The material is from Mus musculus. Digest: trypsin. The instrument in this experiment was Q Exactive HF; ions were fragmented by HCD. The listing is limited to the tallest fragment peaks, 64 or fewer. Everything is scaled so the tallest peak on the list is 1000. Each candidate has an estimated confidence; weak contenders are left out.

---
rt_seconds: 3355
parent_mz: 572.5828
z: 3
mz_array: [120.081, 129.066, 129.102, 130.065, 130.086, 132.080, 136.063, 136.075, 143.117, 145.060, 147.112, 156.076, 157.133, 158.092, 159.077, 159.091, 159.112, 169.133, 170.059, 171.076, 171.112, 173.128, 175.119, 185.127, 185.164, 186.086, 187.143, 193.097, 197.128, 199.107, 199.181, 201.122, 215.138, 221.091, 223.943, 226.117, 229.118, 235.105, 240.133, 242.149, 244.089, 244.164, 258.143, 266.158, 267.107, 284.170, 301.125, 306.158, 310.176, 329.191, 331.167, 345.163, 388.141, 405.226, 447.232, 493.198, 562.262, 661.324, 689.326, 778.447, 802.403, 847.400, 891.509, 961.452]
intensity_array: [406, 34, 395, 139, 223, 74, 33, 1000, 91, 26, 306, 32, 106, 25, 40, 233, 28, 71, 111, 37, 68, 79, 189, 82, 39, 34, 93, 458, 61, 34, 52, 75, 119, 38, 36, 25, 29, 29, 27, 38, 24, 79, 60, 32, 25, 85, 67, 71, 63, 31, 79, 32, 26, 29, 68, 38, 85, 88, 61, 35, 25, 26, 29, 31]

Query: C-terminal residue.
Lysine, K.

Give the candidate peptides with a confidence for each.
GYSGQDFNWVDYHK (99%)

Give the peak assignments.
120.081 (imm F), 129.102 (y1-H2O), 130.086 (y1-NH3), 136.075 (imm Y), 145.060 (internal-SG), 147.112 (y1), 158.092 (internal-GQ-CO), 159.091 (imm W), 186.086 (internal-GQ), 193.097 (a2), 221.091 (b2), 244.089 (internal-QD), 266.158 (y2-H2O), 284.170 (y2), 331.167 (y5++), 388.141 (internal-SGQD), 447.232 (y3), 493.198 (b5), 562.262 (y4), 661.324 (y5), 847.400 (y6), 961.452 (y7)

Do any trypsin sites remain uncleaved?
No.

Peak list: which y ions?
y1, y2, y3, y4, y5, y6 and y7.

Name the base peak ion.
Peak at m/z 136.075, assigned imm Y: the immonium ion of tyrosine.

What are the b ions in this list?
b2 and b5.